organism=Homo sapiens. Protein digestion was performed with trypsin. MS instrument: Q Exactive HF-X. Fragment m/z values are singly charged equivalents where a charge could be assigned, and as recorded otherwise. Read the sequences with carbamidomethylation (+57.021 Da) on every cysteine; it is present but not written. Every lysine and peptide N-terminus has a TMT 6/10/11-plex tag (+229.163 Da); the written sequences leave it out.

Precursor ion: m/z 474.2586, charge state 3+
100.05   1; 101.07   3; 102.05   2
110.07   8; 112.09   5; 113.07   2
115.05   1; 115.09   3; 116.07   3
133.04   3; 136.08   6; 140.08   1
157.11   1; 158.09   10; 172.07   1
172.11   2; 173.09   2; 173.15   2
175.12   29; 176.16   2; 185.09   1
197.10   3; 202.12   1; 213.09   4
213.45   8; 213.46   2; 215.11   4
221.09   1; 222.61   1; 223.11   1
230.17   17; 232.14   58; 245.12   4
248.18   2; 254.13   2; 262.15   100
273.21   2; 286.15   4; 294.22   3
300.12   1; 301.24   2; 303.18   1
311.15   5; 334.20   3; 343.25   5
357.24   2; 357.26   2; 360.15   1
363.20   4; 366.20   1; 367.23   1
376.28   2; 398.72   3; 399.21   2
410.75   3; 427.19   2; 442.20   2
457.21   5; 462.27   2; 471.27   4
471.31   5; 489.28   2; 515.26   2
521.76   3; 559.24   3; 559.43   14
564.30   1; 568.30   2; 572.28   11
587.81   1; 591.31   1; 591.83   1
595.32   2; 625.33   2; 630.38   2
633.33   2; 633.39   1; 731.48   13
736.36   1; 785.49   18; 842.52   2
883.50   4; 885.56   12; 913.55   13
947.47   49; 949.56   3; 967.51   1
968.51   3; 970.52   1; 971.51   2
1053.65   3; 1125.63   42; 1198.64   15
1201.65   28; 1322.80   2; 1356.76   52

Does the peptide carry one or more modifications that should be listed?
Yes, list oxidation on M2.

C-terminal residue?
Arginine (R).

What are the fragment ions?
- y1 +R, 175.12
- y2 +G, 232.14
- y4++ +PD, 222.61
- y5 +A, 515.26
- y6 +G, 572.28
- b1++ +K, 294.22
- b5++, 489.28
- b7++ +PD, 595.32
- y1-H2O, 157.11
- y1-NH3, 158.09
- y2-NH3, 215.11
- y4-NH3, 427.19
- b3-CH4SO, 785.49
- b4-CH4SO, 842.52
- b5-CH4SO, 913.55
- b7-CH4SO, 1125.63
- a1, 559.43
- immonium R-NH3, 112.09
- intact tag, 230.17

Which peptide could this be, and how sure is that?
KM[Oxidation]DGAPDGR
Estimated confidence: 0.99
Next best: none

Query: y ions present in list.
y1, y2, y4, y5 and y6.

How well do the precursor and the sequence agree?
The error is -0.4 ppm relative to the theoretical m/z of 474.2588.